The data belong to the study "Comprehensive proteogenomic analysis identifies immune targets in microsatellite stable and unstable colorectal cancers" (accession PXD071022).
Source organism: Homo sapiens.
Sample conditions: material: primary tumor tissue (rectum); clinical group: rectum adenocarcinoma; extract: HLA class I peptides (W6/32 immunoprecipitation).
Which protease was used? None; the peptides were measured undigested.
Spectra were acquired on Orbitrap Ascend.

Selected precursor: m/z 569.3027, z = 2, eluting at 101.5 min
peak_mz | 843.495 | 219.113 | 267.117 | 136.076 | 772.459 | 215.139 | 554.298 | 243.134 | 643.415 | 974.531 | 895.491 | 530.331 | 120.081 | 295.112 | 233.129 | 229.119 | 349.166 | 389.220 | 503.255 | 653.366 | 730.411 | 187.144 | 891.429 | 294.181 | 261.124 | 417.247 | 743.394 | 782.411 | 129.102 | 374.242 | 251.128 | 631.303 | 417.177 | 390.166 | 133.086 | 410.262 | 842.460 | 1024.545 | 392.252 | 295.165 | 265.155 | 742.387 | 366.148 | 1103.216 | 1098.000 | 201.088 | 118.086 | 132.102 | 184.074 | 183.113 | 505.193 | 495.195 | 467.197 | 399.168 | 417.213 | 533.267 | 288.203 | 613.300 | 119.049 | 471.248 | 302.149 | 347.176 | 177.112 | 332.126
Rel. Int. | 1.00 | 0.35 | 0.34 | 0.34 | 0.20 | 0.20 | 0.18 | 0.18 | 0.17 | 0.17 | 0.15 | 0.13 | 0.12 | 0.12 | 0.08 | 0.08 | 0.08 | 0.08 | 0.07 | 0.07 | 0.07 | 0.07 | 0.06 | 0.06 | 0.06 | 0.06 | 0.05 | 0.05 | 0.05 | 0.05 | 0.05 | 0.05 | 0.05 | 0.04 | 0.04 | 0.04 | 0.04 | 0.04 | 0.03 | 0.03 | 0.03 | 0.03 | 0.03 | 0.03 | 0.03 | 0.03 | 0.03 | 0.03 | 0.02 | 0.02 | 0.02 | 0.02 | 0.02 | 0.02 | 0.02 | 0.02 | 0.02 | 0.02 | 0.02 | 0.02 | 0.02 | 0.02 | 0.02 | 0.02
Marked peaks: 132.102: y1 +L, 288.203: y2 +R, 417.247: y3 +E, 530.331: y4 +I, 643.415: y5 +L, 772.459: y6 +E, 843.495: y7 +A, 974.531: y8 +M, 295.112: b2 +YM, 366.148: b3 +A, 495.195: b4 +E, 267.117: a2, 467.197: a4, 201.088: int. AE, 332.126: int. MAE, 136.076: immonium Y
Rank 1: YMAELIERL [0.99]
Elemental formula: C51H84N12O15S
Intensity explained: 48%
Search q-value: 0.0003
Observed mass: 1136.591 Da
Probable co-eluting peptide: LEIEVPYKF, charge 2, m/z 569.31; its peaks: 243.134: b2, 294.181: y2, 554.298: y4, 653.366: y5, 782.411: y6, 895.491: y7